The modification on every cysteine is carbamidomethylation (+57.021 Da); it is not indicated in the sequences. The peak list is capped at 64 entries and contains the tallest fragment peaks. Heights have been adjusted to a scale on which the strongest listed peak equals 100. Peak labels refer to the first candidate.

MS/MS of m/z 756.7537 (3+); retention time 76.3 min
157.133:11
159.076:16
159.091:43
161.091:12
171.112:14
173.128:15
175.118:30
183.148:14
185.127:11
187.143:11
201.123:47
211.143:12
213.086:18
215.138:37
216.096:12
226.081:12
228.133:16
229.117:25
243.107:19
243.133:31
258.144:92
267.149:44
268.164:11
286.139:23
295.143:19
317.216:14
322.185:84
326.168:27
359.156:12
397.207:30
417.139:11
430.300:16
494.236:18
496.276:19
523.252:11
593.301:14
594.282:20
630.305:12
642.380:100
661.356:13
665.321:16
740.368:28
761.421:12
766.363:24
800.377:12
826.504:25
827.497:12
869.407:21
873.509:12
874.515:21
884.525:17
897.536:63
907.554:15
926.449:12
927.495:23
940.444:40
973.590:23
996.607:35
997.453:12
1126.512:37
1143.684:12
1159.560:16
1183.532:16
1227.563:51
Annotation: 317.216 [y3]; 430.300 [y4]; 642.380 [y6]; 826.504 [y8]; 897.536 [y9]; 996.607 [y10]; 243.133 [b2]; 630.305 [b6]; 1159.560 [b11]; 326.168 [b3-H2O]; 800.377 [b8-H2O]; 215.138 [a2]; 397.207 [int(AIPD)]; 496.276 [int(PDLAV)]
Match: LETSQASTVQNLVAAIPDLAVK
Estimated probability: 90%
Could also be: none found
Mods: none; Calculated monoisotopic mass: 2267.2373 Da; Precursor error: +0.9 ppm; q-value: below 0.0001; Organism: Phaeodactylum tricornutum; Neutral mass: 2267.239 Da; Residues the ladder does not order: L1-E2, T3-A6, S7-N11, A15-I16, P17-D18, A20-K22

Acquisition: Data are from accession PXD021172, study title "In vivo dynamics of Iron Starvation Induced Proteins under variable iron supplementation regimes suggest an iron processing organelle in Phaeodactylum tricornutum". Origin (species): Phaeodactylum tricornutum. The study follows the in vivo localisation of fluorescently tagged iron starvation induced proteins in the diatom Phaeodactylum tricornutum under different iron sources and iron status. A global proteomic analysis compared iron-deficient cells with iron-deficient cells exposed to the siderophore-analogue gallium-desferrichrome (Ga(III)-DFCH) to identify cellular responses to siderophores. The sample: material: cells. Protease: trypsin. Tandem mass spectra were obtained on Q Exactive Plus.